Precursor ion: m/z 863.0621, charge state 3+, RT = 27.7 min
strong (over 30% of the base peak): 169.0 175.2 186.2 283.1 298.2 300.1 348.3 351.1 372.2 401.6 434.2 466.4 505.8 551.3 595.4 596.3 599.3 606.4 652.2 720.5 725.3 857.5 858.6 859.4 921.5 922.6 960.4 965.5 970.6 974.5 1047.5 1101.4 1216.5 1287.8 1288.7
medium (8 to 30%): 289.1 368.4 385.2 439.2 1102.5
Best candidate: GQNLVEC[+57.0215]PNC[+57.0215]KADMIFDEYKR (very high, 99%)
PTMs: carbamidomethylation on C7 and carbamidomethylation on C10
Mass error: -0.8 ppm
Intensity explained: 42%
Cleavages seen: 10 of 20
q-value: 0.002
Protein: Uncharacterized protein (CHLRE_07g340200v5, A8ITK6)
Residues: 278-298
Species: Chlamydomonas reinhardtii
Observed mass: 2586.164 Da
Order not fixed by the main ion series: G1-Q2, L4-K11, F16-D17, Y19-K20
Peak labels: 175.2 is y1, 466.4 is y3, 595.4 is y4, 857.5 is y6, 970.6 is y7, 1101.4 is y8, 1216.5 is y9, 1287.8 is y10, 186.2 is b2, 300.1 is b3, 385.2 is a4, 858.6 is y6 M+1, 1102.5 is y8 M+1, 1288.7 is y10 M+1

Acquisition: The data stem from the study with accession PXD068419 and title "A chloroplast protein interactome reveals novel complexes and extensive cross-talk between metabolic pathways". Species of origin: Chlamydomonas reinhardtii. Cleaved with trypsin. Source instrument: Orbitrap Fusion Lumos. Fragment tolerance: 0.5 m/z.